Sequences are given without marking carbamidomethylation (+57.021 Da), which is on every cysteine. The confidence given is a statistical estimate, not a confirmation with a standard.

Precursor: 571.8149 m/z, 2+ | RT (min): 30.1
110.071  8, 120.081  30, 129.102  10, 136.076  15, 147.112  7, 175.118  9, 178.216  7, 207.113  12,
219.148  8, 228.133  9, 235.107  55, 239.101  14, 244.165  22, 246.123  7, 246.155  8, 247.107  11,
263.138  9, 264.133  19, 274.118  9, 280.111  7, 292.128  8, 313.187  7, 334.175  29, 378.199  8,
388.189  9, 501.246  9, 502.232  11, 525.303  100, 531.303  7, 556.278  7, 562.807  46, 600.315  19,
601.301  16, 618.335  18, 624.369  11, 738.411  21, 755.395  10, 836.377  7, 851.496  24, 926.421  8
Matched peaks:
- 129.102: y1-H2O
- 136.076: imm. Y
- 147.112: y1
- 228.133: int(LN)
- 244.165: y2
- 264.133: a2
- 274.118: b2-H2O
- 292.128: b2
- 313.187: y3-H2O
- 388.189: b3-NH3
- 501.246: b4-H2O
- 502.232: b4-NH3
- 525.303: y5
- 562.807: precursor-H2O++
- 600.315: b5-H2O
- 601.301: b5-NH3
- 624.369: y6
- 738.411: y7
- 851.496: y8
Candidate: QYLNVPPSPK (confidence 99%)
Modifications: none; Calculated monoisotopic mass: 1141.6132 Da; Explained intensity: 57%; Bond coverage: 6 of 9; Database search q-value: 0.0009; Order not shown by the fragments: Q1-Y2, P6-S8

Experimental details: The sample: run type: standard; material: synthetic tryptic peptide pool. Measured on Orbitrap Fusion ETD (HCD). The peptides are synthetic standards.